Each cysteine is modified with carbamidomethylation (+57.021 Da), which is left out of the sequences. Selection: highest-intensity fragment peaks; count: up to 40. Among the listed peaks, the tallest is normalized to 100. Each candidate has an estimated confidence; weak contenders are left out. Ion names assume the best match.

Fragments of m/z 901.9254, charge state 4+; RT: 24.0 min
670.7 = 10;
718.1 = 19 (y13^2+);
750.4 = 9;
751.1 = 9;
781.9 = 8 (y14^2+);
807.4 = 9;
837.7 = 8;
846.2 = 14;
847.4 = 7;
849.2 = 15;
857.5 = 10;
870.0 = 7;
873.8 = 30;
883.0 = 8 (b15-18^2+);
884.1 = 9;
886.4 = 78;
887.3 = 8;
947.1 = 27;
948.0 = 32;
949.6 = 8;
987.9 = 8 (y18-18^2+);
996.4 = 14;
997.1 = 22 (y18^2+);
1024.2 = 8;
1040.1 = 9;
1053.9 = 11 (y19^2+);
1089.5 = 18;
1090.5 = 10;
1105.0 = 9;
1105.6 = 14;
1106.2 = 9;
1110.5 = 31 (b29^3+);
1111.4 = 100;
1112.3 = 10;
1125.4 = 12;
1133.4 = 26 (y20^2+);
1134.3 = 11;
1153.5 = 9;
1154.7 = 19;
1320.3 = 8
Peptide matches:
1. DVM(ox)QNHLLQMLCLVAMEKPASTN(deam)SDDVRDEK [40%]

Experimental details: This one is from Homo sapiens. Conditions of this sample: strain: HEK293T; material: Flag-immunopurified G6PD from cells; genotype: G6PD site-specific acetyl-lysine K89; extract: in-gel trypsin digest of G6PD band. Digestion protease: trypsin. MS/MS on LTQ Orbitrap, fragmentation by CID. Low-resolution MS/MS; allow 0.5 m/z on fragment masses.